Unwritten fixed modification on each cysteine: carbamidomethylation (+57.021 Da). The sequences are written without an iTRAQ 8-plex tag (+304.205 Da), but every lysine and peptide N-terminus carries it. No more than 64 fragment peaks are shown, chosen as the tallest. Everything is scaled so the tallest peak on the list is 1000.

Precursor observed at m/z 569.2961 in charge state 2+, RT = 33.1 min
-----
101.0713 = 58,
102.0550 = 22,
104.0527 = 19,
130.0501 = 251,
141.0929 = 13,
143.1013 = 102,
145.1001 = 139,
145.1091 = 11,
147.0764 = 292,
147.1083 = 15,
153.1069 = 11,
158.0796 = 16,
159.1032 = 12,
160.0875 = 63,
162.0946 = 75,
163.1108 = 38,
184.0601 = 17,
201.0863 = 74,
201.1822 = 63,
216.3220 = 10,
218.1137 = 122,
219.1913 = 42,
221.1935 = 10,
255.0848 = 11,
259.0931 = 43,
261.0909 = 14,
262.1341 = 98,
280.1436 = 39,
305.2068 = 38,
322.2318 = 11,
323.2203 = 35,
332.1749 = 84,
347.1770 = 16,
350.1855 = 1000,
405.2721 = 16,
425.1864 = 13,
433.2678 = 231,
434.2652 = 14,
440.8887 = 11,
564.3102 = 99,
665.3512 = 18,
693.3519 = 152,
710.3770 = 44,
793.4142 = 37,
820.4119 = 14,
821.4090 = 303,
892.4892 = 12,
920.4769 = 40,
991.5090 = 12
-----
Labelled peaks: 147.0764 = y1 +Q | 218.1137 = y2 +A | 433.2678 = b1 +Q | 564.3102 = b2 +M | 693.3519 = b3 +E | 821.4090 = b4 +Q | 920.4769 = b5 +V | 991.5090 = b6 +A | 130.0501 = y1-NH3 | 201.0863 = y2-NH3 | 405.2721 = a1 | 665.3512 = a3 | 793.4142 = a4 | 261.0909 = int ME | 101.0713 = imm(Q) | 102.0550 = imm(E) | 104.0527 = imm(M)
Top candidate: QMEQVAQ
Estimated confidence: very strong, 99%
Could also be: -
Modified residues: only the fixed ones; Theoretical neutral mass: 1136.5803 Da; Mass error: -2.3 ppm; Matched intensity: 45%; Bonds covered: 6 of 6; Species: Homo sapiens; Cleavage: one end was not made by the enzyme; Residues the ladder does not order: none

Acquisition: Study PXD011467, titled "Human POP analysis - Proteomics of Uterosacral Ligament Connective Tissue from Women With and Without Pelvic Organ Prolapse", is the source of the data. The sample derives from Homo sapiens. Experimental condition: material: uterosacral ligament connective tissue. Protease used: trypsin. The measurements were made on Q Exactive.